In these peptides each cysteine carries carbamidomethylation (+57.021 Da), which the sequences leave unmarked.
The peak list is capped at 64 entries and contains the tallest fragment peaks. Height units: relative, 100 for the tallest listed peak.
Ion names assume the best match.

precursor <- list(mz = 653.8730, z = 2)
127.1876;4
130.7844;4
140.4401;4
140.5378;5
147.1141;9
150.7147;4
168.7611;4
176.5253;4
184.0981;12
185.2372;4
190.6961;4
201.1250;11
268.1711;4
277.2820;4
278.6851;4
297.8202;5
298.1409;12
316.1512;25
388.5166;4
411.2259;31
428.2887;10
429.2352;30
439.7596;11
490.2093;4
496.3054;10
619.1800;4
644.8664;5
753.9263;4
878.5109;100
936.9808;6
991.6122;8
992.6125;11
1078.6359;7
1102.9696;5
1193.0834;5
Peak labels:
* 147.11 = y_1 +K
* 428.29 = y_4 +PAI
* 878.51 = y_9
* 439.76 = y_9^2+
* 991.61 = y_10 +L
* 496.31 = y_10^2+
* 1078.64 = y_11 +S
* 316.15 = b_2 +K[Succinyl]S
* 429.24 = b_3 +L
* 298.14 = b_2-18
* 411.23 = b_3-18
* 201.13 = a_1
* 644.87 = p-18^2+
Plausible peptides:
- K[Succinyl]SLPQGPAPAIK, tentative
Observed mass: 1305.731 Da

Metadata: Sample source (organism): Saccharomyces cerevisiae. The study maps lysine succinylation of proteins in purified mitochondria of Saccharomyces cerevisiae. Mitoplasts from wild type and an LSC1 deletion strain (succinyl-CoA ligase subunit) were analysed in biological triplicates, with anti-succinyllysine enrichment and a protein background aliquot. The sample: material: mitochondria (mitoplasts); genotype: wild type; extract: anti-succinyllysine enrichment. Proteins were digested with trypsin. Spectra were recorded on LTQ Orbitrap Elite using HCD fragmentation.